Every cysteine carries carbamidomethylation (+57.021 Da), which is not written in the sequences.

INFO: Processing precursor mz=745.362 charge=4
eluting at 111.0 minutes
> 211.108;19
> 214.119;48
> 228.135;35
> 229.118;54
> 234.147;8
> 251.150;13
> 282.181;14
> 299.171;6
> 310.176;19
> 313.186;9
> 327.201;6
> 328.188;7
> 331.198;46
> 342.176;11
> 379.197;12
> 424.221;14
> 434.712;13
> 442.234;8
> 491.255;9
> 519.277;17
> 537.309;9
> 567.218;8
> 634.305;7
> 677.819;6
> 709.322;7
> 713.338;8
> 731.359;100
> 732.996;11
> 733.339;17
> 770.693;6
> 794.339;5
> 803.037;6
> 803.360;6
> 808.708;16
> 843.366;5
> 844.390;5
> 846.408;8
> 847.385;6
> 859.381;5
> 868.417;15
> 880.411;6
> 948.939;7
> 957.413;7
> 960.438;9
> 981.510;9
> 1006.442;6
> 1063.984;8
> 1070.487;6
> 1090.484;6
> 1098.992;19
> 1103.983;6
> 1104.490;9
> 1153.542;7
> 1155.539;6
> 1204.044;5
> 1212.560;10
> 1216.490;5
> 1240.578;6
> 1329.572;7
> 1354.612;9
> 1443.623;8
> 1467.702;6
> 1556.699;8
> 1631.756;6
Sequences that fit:
- EVVNINIANDHEYLNSGDLHPDSTPSK, confident
Theoretical neutral mass: 2977.4054 Da
Taxon: Caenorhabditis elegans
Precursor neutral mass: 2977.419 Da
Order not shown by the fragments: E1-V2, E12-Y13, G17-D18, S23-T24, S26-K27
Fragment matches:
m/z 211.11: b2-H2O
m/z 214.12: VN internal
m/z 228.14: NI internal
m/z 229.12: b2
m/z 234.15: y2
m/z 251.15: LH internal
m/z 299.17: NIA internal
m/z 310.18: b3-H2O
m/z 313.19: y3-H2O
m/z 327.20: VNI internal
m/z 328.19: b3
m/z 331.20: y3
m/z 342.18: NIN internal
m/z 424.22: b4-H2O
m/z 434.71: y8^2
m/z 442.23: b4
m/z 491.26: y9^2
m/z 519.28: y5
m/z 537.31: b5-H2O
m/z 634.31: y6
m/z 677.82: y13^2
m/z 709.32: y19^3
m/z 713.34: y7-H2O
m/z 731.36: y7
m/z 733.00: y20^3
m/z 770.69: y21^3
m/z 808.71: y22^3
m/z 846.41: y23^3
m/z 868.42: y8
m/z 880.41: y16^2
m/z 948.94: y17^2
m/z 981.51: y9
m/z 1006.44: y18^2
m/z 1090.48: y20-NH3^2
m/z 1098.99: y20^2
m/z 1153.54: y11
m/z 1155.54: y21^2
m/z 1204.04: y22-NH3^2
m/z 1212.56: y22^2
m/z 1240.58: y12
m/z 1354.61: y13
m/z 1467.70: y14

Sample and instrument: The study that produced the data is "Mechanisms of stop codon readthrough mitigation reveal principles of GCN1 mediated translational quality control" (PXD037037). The study's record names Caenorhabditis elegans and Homo sapiens. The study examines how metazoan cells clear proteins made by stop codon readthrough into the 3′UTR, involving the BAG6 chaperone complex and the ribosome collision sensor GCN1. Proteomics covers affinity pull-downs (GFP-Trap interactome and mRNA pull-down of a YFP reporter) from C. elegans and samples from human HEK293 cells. Proteins were digested with trypsin. Acquisition: HCD on Q Exactive HF.